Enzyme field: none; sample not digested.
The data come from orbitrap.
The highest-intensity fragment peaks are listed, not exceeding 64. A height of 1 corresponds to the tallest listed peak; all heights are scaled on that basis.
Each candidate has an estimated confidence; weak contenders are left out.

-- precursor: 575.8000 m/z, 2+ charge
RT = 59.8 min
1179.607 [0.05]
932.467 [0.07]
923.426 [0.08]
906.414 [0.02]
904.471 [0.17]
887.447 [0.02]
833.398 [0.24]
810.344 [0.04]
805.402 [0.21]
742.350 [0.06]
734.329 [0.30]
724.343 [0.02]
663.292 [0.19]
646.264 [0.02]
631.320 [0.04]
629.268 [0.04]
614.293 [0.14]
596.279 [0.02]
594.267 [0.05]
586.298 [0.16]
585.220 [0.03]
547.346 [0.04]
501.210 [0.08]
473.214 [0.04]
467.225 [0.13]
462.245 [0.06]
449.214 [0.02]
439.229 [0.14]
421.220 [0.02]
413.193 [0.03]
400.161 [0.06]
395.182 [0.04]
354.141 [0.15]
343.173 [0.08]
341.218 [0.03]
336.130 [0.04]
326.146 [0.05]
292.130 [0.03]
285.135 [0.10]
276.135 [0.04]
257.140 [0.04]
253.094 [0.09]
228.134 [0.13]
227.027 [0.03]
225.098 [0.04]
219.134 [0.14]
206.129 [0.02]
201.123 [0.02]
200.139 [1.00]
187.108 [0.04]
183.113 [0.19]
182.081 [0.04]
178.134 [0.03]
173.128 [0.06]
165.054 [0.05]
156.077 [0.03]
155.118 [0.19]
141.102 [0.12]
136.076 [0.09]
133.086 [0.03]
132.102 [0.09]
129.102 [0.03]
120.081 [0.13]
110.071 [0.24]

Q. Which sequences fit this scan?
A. {"RPYMDAVVSL": "99%"}

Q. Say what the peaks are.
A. y1 132.10 | imm. Y 136.08 | y2-H2O 201.12 | y2 219.13 | b5-NH3 646.26 | b5 663.29 | b6 734.33 | a7 805.40 | b7 833.40 | a8 904.47 | b8 932.47

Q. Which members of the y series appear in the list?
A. y1 and y2.

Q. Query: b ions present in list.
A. b5, b6, b7 and b8.